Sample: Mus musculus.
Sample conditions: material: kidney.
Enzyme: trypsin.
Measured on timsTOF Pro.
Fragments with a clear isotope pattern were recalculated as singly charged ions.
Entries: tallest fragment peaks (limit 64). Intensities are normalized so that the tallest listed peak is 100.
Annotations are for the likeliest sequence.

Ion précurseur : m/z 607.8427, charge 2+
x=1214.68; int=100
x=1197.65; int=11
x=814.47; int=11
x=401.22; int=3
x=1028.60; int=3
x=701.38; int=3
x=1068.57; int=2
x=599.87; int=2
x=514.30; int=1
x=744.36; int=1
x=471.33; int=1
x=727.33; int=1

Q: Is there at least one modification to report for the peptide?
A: Yes - hydroxyisobutyrylation on K2.

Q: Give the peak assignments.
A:
471.33: y4
701.38: y6 +DD
814.47: y7 +I
1028.60: y8 +K(hib)
401.22: b2 +WK(hib)
514.30: b3 +I
744.36: b5 +DD
1068.57: b8 +KPV
727.33: b5-NH3
1214.68: precursor

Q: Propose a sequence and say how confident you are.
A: WK(hib)IDDKPVK 90%